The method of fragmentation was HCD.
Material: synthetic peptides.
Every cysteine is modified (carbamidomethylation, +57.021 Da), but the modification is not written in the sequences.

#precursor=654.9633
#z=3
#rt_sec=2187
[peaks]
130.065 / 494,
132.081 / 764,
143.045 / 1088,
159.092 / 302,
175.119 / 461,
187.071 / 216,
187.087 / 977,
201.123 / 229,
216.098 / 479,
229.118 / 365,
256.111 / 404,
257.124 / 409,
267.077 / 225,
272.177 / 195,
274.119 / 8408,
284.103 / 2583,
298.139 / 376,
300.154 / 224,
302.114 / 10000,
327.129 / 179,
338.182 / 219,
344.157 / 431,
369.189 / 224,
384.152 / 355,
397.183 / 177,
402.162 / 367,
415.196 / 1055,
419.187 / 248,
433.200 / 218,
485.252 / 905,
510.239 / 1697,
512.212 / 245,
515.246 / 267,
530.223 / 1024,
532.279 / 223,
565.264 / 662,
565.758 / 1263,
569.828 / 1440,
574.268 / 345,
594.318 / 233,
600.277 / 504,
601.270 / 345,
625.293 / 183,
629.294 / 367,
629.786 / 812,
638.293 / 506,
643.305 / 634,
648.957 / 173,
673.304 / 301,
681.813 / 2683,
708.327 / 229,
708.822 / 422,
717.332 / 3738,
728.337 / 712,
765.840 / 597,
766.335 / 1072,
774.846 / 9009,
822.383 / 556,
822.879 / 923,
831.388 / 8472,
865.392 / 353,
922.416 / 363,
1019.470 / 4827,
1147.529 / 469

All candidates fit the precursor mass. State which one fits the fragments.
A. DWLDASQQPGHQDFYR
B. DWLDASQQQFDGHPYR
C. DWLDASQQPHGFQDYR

A.

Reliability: secure, 99%
Labelled peaks:
159.092 Imm-W
175.119 y1+
187.071 internal DA
201.123 internal LD-CO
216.098 internal SQ
229.118 internal LD
257.124 internal QQ
274.119 a2+
284.103 b2-H2O+
300.154 internal LDA
302.114 b2+
338.182 y2+
344.157 internal SQQ
397.183 b3-H2O+
402.162 internal DASQ
415.196 b3+
433.200 y6++
485.252 y3+
510.239 y8++
512.212 b4-H2O+
530.223 b4+
565.264 y9-H2O++
565.758 y9-NH3++
574.268 y9++
600.277 y4+
629.294 y10-H2O++
629.786 y10-NH3++
638.293 y10++
648.957 precursor-H2O+++
673.304 b12-H2O++
681.813 y11++
708.327 y12-H2O++
708.822 y12-NH3++
717.332 y12++
728.337 y5+
765.840 y13-H2O++
766.335 y13-NH3++
774.846 y13++
822.383 y14-H2O++
822.879 y14-NH3++
831.388 y14++
865.392 y6+
922.416 y7+
1019.470 y8+
1147.529 y9+